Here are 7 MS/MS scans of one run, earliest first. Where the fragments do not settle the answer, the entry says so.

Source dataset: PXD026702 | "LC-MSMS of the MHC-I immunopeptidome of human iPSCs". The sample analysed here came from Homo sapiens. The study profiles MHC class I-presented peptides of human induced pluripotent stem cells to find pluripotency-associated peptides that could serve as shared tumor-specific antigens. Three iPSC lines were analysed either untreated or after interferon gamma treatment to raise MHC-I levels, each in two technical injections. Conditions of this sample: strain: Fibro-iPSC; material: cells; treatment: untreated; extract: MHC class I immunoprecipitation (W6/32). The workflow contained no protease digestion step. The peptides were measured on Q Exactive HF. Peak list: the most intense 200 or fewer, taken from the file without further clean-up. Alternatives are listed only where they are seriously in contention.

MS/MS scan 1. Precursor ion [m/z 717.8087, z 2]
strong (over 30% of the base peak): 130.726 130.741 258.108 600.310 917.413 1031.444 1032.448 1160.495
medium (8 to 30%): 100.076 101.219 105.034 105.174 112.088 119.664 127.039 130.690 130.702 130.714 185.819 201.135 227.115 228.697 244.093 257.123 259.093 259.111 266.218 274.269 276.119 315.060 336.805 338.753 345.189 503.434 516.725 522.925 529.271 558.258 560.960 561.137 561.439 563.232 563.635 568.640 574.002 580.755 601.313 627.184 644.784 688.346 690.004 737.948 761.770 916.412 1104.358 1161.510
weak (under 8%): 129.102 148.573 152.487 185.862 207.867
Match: SRTPSASNDDQQE, probability 0.98
Mods: none
Error: +0.7 ppm
Source protein: Small glutamine-rich tetratricopeptide repeat-containing protein alpha (SGTA, O43765)
Taxon: Homo sapiens
What each peak is: imm. R-NH3 = 112.088 | b2-NH3 = 227.115 | y2-H2O = 258.108 | y2-NH3 = 259.093 | y2-H2O iso1 = 259.111 | y2 = 276.119 | b3 = 345.189 | b5 = 529.271 | b6 = 600.310 | b6 iso1 = 601.313 | b9 = 916.412 | b10 = 1031.444 | b10 iso1 = 1032.448

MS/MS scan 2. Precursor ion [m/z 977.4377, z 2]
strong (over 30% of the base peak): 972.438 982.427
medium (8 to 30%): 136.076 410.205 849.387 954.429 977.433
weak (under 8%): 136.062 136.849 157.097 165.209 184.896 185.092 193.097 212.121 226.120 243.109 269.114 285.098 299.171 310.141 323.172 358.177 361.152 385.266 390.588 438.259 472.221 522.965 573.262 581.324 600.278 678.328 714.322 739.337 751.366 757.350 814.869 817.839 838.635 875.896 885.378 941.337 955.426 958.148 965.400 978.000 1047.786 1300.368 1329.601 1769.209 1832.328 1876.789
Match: SPPQPSYSQPPYNQGGYS, probability 0.90
Mods: none
Error: +3.5 ppm
Source protein: Heterogeneous nuclear ribonucleoprotein U-like protein 1 (HNRNPUL1, Q9BUJ2)
Taxon: Homo sapiens
What each peak is: imm. Y = 136.076 | a2 = 157.097 | b2 = 185.092 | PQ internal = 226.120 | NQ internal = 243.109 | y2 = 269.114 | PPQ internal = 323.172 | PPY internal = 358.177 | b4 = 410.205 | PPYN internal = 472.221 | PPYNQ internal = 600.278 | b7-H2O = 739.337 | b7 = 757.350 | y8 = 885.378 | b9-H2O = 954.429 | b9-H2O iso1 = 955.426 | y9-NH3 = 965.400 | b9 = 972.438 | precursor++ = 977.433 | y9 = 982.427 | b12 = 1329.601

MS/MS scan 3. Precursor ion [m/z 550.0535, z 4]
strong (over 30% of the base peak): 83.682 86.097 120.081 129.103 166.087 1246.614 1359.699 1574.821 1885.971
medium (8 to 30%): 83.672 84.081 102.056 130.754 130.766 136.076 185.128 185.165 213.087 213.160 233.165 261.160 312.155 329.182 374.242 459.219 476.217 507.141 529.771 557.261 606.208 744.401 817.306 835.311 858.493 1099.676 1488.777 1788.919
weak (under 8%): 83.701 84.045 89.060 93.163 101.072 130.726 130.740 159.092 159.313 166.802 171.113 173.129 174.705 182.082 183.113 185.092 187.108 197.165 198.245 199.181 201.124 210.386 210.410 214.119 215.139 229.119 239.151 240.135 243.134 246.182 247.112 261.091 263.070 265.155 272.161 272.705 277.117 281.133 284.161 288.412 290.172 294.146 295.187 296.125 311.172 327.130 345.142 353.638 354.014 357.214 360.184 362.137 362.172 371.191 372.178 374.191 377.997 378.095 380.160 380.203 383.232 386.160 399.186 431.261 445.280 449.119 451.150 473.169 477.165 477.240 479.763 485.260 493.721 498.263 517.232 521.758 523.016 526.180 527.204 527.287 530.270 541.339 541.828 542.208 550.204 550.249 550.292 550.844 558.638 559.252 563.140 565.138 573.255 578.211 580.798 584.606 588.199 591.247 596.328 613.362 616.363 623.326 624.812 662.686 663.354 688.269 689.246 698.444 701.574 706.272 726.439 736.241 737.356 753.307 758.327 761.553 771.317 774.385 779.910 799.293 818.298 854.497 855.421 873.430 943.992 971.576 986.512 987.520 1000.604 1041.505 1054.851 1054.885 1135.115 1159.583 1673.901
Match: IVVPDVSKLSTPGARAETNSR, probability 0.99
Mods: none
Error: -0.6 ppm
Source protein: DNA replication licensing factor MCM6 (MCM6, Q14566)
Taxon: Homo sapiens
What each peak is: imm. E-H2O = 84.045 | imm. K-NH3 = 84.081 | imm. L/I = 86.097 | imm. E = 102.056 | a2 = 185.165 | b2 = 213.160 | VPD internal = 312.155 | ETN-H2O internal = 327.130 | ETN internal = 345.142 | PDVS internal = 399.186 | y4 = 477.240 | y10++ = 529.771 | y10++ iso1 = 530.270 | y16+++ = 558.638 | y14++ = 744.401 | y10-NH3 = 1041.505 | y11 = 1159.583 | y12 = 1246.614 | y13 = 1359.699 | y15 = 1574.821 | y16 = 1673.901 | y17 = 1788.919 | y18 = 1885.971

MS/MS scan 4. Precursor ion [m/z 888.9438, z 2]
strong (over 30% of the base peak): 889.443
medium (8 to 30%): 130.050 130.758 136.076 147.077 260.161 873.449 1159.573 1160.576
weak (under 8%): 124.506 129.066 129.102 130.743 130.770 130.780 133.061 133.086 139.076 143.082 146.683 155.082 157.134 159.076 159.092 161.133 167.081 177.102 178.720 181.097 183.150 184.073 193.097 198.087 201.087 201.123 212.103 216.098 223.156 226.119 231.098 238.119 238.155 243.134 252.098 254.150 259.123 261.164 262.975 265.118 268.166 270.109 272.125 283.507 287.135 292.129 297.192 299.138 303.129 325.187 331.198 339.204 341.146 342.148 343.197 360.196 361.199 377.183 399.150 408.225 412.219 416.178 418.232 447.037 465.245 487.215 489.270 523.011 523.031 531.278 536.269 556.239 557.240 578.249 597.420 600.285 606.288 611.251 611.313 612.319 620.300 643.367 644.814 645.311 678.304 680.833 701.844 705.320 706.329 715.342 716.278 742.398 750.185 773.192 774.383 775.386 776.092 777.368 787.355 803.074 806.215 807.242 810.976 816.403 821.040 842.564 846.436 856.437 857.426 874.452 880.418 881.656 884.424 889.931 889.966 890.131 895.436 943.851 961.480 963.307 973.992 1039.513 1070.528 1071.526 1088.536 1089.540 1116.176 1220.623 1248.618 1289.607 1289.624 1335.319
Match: GPVASAQYVSQAEASALQ, probability 0.99
Mods: none
Error: +2.3 ppm
Source protein: Leukocyte receptor cluster member 8 (LENG8, Q96PV6)
Taxon: Homo sapiens
What each peak is: y1-H2O = 129.066 | y1-NH3 = 130.050 | imm. Y = 136.076 | y1 = 147.077 | b2 = 155.082 | AS internal = 159.076 | SQ-H2O internal = 198.087 | AE internal = 201.087 | SQ internal = 216.098 | y2-NH3 = 243.134 | b3 = 254.150 | y2 = 260.161 | y2 iso1 = 261.164 | PVA internal = 268.166 | AEA internal = 272.125 | SAQ internal = 287.135 | QY internal = 292.129 | a4 = 297.192 | b4 = 325.187 | y3 = 331.198 | ASAL internal = 343.197 | b5 = 412.219 | SQAE internal = 416.178 | y4 = 418.232 | b6-H2O = 465.245 | y5 = 489.270 | b7 = 611.313 | b7 iso1 = 612.319 | b8 = 774.383 | b8 iso1 = 775.386 | b9 = 873.449 | b9 iso1 = 874.452 | b11-H2O = 1070.528 | b11-H2O iso1 = 1071.526 | b11 = 1088.536 | b11 iso1 = 1089.540 | b12 = 1159.573 | b12 iso1 = 1160.576

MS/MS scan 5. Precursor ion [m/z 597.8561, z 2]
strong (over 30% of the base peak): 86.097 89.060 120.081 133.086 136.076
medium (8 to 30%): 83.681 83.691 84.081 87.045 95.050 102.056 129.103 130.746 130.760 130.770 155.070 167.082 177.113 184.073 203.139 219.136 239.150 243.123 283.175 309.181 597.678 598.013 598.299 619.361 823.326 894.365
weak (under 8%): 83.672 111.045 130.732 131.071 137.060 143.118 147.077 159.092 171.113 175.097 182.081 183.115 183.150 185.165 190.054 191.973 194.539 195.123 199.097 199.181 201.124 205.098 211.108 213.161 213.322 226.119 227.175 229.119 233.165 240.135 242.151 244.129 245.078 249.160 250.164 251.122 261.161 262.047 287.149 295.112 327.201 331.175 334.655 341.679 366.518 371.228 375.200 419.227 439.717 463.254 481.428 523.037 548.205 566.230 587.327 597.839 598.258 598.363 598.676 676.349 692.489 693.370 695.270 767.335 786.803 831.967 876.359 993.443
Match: not identified

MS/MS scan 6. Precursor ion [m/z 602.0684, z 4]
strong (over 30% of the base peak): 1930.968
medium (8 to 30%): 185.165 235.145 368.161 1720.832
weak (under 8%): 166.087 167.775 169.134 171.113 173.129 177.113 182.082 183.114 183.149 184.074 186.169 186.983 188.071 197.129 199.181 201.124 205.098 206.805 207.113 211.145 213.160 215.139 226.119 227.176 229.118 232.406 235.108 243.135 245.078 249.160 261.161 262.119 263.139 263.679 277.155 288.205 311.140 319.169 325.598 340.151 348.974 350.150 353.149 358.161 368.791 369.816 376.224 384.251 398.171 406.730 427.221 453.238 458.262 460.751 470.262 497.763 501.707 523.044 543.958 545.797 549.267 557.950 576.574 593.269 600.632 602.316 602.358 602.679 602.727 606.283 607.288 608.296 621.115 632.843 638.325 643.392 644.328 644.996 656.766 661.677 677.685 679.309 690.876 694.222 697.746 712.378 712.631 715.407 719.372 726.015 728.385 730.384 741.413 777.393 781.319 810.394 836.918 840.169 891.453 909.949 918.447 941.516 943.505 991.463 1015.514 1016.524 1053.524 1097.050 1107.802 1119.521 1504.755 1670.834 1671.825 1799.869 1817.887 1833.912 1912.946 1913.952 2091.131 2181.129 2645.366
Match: VLYVPSMGFC(cam)ILVAHGWQKIS, probability 0.90
Mods: carbamidomethylation on C10
Error: +0.4 ppm
Source protein: Protein O-mannosyl-transferase TMTC3 (TMTC3, Q6ZXV5)
Taxon: Homo sapiens
What each peak is: VP-CO internal = 169.134 | VA internal = 171.113 | a2 = 185.165 | a2 iso1 = 186.169 | VP internal = 197.129 | IL-CO internal = 199.181 | y2-H2O = 201.124 | GF internal = 205.098 | b2 = 213.160 | IL internal = 227.176 | YV-CO internal = 235.145 | LY-CO internal = 249.160 | YV internal = 263.139 | LY internal = 277.155 | b3 = 376.224 | y4-NH3 = 458.262 | y17+++ = 644.328 | y18++ = 1015.514 | y19++ = 1097.050 | y16 = 1833.912 | b17-H2O = 1912.946 | b17-H2O iso1 = 1913.952 | b17 = 1930.968

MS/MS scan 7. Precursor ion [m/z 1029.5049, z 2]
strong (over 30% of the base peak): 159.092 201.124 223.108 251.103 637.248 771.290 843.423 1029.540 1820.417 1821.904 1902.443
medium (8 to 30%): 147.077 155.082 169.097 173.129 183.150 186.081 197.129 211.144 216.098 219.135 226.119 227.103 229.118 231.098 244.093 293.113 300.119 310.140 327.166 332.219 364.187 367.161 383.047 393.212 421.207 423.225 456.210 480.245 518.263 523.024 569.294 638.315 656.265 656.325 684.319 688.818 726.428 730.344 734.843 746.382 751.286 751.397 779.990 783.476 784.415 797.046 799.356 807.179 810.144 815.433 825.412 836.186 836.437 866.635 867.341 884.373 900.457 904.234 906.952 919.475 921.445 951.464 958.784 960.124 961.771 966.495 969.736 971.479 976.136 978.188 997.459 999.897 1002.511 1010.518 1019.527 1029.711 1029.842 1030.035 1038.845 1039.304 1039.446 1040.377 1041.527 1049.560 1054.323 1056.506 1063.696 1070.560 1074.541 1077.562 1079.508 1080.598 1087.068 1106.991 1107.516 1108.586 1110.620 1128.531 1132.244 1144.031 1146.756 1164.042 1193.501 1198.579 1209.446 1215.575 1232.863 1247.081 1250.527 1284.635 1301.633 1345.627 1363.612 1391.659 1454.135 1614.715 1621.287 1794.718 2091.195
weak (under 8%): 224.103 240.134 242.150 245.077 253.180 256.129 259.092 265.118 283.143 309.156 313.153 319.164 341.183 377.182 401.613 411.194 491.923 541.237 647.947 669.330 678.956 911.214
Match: SYLGPPDLPTNNNDDLLSL, probability 0.90
Mods: none
Error: -0.0 ppm
Source protein: Zinc finger MIZ domain-containing protein 2 (ZMIZ2, Q8NF64)
Taxon: Homo sapiens
What each peak is: y2-H2O = 201.124 | y2 = 219.135 | a2 = 223.108 | b2 = 251.103 | PPD internal = 310.140 | PTN internal = 313.153 | y3 = 332.219 | b3 = 364.187 | GPPD internal = 367.161 | a4 = 393.212 | b4 = 421.207 | PPDL internal = 423.225 | b5 = 518.263 | PTNNN internal = 541.237 | PDLPTN internal = 638.315 | PTNNND internal = 656.265 | b7 = 730.344 | a8 = 815.433 | b8-H2O = 825.412 | b8 = 843.423 | b10 = 1041.527 | y11-NH3 = 1198.579 | y11 = 1215.575